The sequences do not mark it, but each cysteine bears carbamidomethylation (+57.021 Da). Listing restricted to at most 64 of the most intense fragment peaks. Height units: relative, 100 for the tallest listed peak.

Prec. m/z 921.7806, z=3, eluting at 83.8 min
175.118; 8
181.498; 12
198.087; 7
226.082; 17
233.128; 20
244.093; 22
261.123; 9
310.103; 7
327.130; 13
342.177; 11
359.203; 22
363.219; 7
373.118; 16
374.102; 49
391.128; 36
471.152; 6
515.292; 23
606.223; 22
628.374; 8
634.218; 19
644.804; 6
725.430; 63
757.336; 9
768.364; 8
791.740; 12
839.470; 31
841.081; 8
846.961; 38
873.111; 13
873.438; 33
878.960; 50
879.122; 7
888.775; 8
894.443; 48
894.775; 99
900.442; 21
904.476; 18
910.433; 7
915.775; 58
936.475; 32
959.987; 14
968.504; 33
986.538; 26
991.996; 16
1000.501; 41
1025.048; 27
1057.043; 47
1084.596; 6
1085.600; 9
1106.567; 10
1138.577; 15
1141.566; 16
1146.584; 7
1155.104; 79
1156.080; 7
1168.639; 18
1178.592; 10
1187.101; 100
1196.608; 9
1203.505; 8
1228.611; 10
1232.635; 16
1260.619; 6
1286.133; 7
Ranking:
1. QDM(+15.99)PYLQDGRPVDM(+15.99)VFNPLGVPSR: 0.99
Modifications: oxidation on M3 and oxidation on M14 | Elemental formula: C120H187N33O38S2 | Theoretical neutral mass: 2762.3156 Da | Measured neutral mass: 2762.320 Da | Residues the ladder does not order: Q1-D2, G9-D13, G20-V21, P22-S23
Fragment assignments:
175.12 y1+
359.20 y3+
515.29 y5+
628.37 y6+
725.43 y7+
363.22 y7++
839.47 y8+
986.54 y9+
1085.60 y10+
1232.64 y11+
878.96 y16++
936.48 y17++
1000.50 y18++
1057.04 y19++
1138.58 y20++
1187.10 y21++
791.74 y21+++
1260.62 y22++
244.09 b2+
391.13 b3+
342.18 y3-NH3+
1168.64 y11-CH4SO+
846.96 y16-CH4SO++
904.48 y17-CH4SO++
968.50 y18-CH4SO++
992.00 y18-NH3++
1025.05 y19-CH4SO++
1155.10 y21-CH4SO++
1178.59 y21-NH3++
226.08 b2-H2O+
327.13 b3-CH4SO+
373.12 b3-H2O+
374.10 b3-NH3+
471.15 b4-NH3+
634.22 b5-NH3+
1203.51 b10-NH3+
757.34 b13-H2O++
900.44 parent-CH4SO+++
915.78 parent-H2O+++
233.13 PY-CO internal
261.12 PY internal

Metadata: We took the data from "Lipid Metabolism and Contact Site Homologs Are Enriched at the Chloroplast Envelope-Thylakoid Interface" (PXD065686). The sample material stems from Lathyrus oleraceus. Sample conditions: material: chloroplast membrane fraction; extract: sucrose gradient membrane fraction, in-gel tryptic digest. Cleavage enzyme: trypsin. Instrument used: Orbitrap Eclipse.